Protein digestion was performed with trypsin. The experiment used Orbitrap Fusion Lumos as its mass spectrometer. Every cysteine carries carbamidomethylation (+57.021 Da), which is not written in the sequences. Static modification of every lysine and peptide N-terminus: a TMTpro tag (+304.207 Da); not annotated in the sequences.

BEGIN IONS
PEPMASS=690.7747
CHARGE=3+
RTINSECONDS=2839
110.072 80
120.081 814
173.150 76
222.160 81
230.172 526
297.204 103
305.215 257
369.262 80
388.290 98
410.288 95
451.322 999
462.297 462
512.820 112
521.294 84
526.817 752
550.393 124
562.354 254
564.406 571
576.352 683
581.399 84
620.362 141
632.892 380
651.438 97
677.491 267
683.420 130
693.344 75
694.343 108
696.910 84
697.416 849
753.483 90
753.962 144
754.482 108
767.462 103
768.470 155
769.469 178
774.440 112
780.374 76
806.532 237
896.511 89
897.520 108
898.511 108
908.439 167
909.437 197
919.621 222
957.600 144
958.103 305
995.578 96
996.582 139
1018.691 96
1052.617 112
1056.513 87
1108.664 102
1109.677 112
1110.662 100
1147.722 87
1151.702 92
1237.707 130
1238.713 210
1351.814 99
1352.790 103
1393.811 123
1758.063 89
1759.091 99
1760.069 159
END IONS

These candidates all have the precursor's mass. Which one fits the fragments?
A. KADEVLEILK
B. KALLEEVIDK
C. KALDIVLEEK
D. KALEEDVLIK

A fits best. b and y ions with a match: 17 for A, 2 for B, 2 for C and 7 for D.

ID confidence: 99%
Peak annotations:
y1 451.322
y2 564.406
y3 677.491
y4 806.532
y5 919.621
y6 1018.691
y7 1147.722
b1++ 369.262
b3++ 462.297
b4 1052.617
b4++ 526.817
b5 1151.702
b5++ 576.352
b6++ 632.892
b7 1393.811
b7++ 697.416
b8++ 753.962
whole tag 305.215